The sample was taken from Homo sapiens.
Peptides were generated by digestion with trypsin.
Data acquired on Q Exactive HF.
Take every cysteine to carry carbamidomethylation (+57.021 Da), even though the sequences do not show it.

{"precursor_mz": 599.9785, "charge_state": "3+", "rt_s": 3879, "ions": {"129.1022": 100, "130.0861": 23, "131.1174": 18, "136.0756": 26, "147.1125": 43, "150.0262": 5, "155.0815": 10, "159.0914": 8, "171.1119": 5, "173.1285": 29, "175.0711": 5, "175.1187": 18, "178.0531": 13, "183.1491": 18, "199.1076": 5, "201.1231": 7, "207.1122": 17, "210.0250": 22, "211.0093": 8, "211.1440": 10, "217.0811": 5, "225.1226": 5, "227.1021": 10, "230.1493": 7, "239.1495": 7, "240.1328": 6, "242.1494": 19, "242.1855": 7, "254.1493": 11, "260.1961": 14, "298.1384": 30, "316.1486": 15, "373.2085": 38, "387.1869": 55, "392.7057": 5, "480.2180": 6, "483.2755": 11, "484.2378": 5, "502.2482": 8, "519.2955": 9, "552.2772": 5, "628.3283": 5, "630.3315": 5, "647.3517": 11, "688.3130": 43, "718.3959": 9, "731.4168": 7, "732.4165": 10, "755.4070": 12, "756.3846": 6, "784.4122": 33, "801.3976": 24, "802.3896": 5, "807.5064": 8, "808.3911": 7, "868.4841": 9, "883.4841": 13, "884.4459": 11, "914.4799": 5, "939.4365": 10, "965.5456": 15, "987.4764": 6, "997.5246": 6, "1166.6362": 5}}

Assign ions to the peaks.
  129.1022 y_1-H2O
  130.0861 y_1-NH3
  147.1125 y_1
  225.1226 b_2-NH3
  242.1494 b_2
  316.1486 y_5(2+)
  373.2085 y_3
  387.1869 int. KEE
  484.2378 y_4-H2O
  502.2482 y_4
  688.3130 y_6
  756.3846 b_6
  801.3976 y_7
  884.4459 b_7
  914.4799 y_8
  997.5246 b_8

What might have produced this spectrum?
LQQKEEQLLGEEPEK (confidence 0.99)

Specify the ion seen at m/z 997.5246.
m/z: 997.5246 | Ion: b_8 | Description: the first 8 residues (LQQKEEQL), charge 1+

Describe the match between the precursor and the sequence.
Theoretical m/z = 599.9791, thus error = -1.1 ppm.

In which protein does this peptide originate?
Trichohyalin (TCHH, Q07283), residues 966 to 980.

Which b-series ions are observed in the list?
b2, b6, b7 and b8.